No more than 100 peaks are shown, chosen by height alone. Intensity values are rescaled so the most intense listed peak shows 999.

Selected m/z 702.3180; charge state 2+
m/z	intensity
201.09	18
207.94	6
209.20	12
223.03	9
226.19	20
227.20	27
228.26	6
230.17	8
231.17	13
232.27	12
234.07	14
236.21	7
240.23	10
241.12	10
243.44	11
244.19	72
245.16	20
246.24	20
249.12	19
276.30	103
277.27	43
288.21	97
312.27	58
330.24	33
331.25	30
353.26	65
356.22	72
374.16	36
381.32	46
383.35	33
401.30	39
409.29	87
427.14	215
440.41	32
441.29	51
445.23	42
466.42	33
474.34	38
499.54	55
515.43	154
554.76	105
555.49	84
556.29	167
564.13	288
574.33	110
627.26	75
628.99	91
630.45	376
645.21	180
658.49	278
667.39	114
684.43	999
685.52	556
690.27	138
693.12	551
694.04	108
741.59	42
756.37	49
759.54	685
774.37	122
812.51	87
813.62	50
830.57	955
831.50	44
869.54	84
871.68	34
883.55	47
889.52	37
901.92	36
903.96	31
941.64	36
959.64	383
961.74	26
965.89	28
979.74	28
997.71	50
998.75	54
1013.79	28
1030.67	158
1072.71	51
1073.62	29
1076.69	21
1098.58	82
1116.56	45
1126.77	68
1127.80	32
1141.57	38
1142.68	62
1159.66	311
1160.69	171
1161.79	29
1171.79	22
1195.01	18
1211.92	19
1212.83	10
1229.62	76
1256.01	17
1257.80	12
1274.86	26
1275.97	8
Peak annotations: 288.21 y2 +LR; 401.30 y3 +L; 515.43 y4 +N; 630.45 y5 +D; 759.54 y6 +E; 830.57 y7 +A; 959.64 y8 +E; 1030.67 y9 +A; 1159.66 y10 +E; 374.16 b3 +EDE; 445.23 b4 +A; 574.33 b5 +E; 645.21 b6 +A; 774.37 b7 +E; 889.52 b8 +D; 1116.56 b10 +NL; 1229.62 b11 +L; 383.35 y3-H2O; 812.51 y7-H2O; 941.64 y8-H2O; 1141.57 y10-H2O; 1142.68 y10-NH3; 628.99 y11-H2O 2+; 227.20 b2-H2O; 356.22 b3-H2O; 427.14 b4-H2O; 556.29 b5-H2O; 627.26 b6-H2O; 756.37 b7-H2O; 1098.58 b10-H2O; 693.12 parent-H2O 2+; 813.62 y7-H2O iso1; 831.50 y7 iso1; 1160.69 y10 iso1
Match: EDEAEAEDNLLR, confident, 99%
Mods: none | Elemental formula: C56H90N16O26 | Calculated monoisotopic mass: 1402.6212 Da | Precursor error: +0.2 ppm | Matched intensity: 56% | Species: Staphylococcus aureus | Measured neutral mass: 1402.621 Da | Stretches of unproven order: E1-D2

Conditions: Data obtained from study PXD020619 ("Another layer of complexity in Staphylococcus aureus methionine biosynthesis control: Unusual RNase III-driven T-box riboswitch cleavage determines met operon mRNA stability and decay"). This sample is of Staphylococcus aureus subsp. aureus str. Newman origin. Sample details: strain: Newman; material: cells; medium: chemically defined medium without methionine; treatment: methionine addition after methionine deprivation; dose: 10 mM methionine. The protein sample was treated with trypsin for digestion. Fragment m/z values are accurate only to about 0.5.